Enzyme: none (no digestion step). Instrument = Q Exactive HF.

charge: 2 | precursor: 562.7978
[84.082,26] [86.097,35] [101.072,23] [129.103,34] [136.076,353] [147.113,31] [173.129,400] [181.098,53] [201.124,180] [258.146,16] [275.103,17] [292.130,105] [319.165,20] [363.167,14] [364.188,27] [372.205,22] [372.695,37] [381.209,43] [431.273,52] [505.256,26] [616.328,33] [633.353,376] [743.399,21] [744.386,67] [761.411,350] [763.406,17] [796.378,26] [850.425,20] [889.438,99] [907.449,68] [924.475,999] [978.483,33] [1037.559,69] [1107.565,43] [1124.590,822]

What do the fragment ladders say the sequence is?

Precursor m/z 562.7978 at 2+ works out to 1123.581 Da neutral mass.

Reading from the C-terminal end, the y series starts at water plus a proton (19.018):
y1 147.113: +128.095 = K
y3 431.273: +284.160 = a mass that would fit Q + R
y5 633.353: +202.080 = a mass that would fit A + M, or C + V, or T + T
y6 761.411: +128.058 = Q
y7 924.475: +163.064 = Y
y8 1037.559: +113.084 = L/I
The last y ion falls 87.03 short of MH+, which corresponds to S

b ions in order from the N-terminus, measured from a proton (1.007):
b2 201.124: +200.117 = a mass that would fit L/I + S, or T + V
b3 364.188: +163.064 = Y
b? 850.425: +486.237 = residues not identified by this step
b? 978.483: +128.058 = Q
From the end of the b ladder to the whole peptide (MH+, less water): 128.09 = K

Between the cleavages of b 850.425 and y 431.273, by the precursor mass: 156.10 = R

Result: SLYQ<gap 202.080>RQK, incomplete where a mass is shown. Mass does not tell L from I, so L stands for either.

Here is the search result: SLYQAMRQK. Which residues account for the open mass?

202.080: AM, 202.078 by calculation
Total: 1123.581 Da calculated, 1123.581 Da from the precursor.

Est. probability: 99%
Fragment assignments:
y1 147.113
y3 431.273
y5 633.353
y6 761.411
y6++ 381.209
y7 924.475
y8 1037.559
b2 201.124
b3 364.188
b7 850.425
b8 978.483
y1-H2O 129.103
y2-NH3 258.146
y5-NH3 616.328
y6-NH3 744.386
y6-NH3++ 372.695
y7-NH3 907.449
a2 173.129
precursor 1124.590
YQ internal 292.130
YQA internal 363.167
immonium K-NH3 84.082
immonium L/I 86.097
immonium Q 101.072
immonium Y 136.076